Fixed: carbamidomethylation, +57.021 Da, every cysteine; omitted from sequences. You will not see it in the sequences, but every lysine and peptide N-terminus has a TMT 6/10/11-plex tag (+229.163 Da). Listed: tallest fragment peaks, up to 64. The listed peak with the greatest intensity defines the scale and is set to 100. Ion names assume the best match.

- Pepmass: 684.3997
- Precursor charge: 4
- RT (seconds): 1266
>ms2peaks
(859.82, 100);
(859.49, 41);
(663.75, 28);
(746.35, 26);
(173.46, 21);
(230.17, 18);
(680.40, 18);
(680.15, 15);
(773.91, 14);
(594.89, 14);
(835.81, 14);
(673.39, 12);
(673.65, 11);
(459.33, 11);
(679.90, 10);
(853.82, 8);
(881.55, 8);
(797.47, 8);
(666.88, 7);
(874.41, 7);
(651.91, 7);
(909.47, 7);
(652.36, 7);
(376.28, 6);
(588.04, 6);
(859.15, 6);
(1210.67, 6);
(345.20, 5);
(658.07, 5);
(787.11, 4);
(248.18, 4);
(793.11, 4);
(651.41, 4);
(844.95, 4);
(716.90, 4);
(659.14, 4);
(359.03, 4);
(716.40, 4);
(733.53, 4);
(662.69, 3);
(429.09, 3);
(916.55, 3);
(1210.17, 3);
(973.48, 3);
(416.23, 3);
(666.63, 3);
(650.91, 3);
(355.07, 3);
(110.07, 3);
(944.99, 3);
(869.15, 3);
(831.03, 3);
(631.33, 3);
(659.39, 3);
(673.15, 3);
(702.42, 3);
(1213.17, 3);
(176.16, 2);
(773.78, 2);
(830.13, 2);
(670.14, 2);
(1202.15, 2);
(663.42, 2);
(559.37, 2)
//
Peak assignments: 663.75 y12+++ | 746.35 b5 | 230.17 tag ion | 680.40 parent-NH3++++ isotope | 680.15 parent-NH3++++ | 773.91 b10++ | 594.89 y7++ | 459.33 y4++ | 679.90 parent-H2O++++ | 881.55 y10++ | 797.47 y16+++ | 874.41 b6 | 909.47 b13++ | 376.28 y1 | 588.04 y10+++ | 345.20 b1 | 787.11 b16+++ | 844.95 b12++ | 716.90 b9++ isotope | 716.40 b9++ | 733.53 y2 | 973.48 b7 | 416.23 b2 | 944.99 b14++ | 831.03 y9++ | 631.33 b4 | 773.78 y15+++ | 559.37 y6++
Assignment: DATNDQVTKDAAEAIKK
Posterior probability: 99%
Alternative assignments: -
Modified residues: only the fixed ones | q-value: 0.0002 | Organism: Homo sapiens | Observed mass: 2733.570 Da | Order not shown by the fragments: T3-N4

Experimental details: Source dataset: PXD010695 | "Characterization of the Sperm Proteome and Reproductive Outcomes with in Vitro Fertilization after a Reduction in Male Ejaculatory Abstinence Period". The analysed material came from Homo sapiens. Digestion of the proteins employed trypsin. Fragmentation: HCD; instrument: Orbitrap Fusion.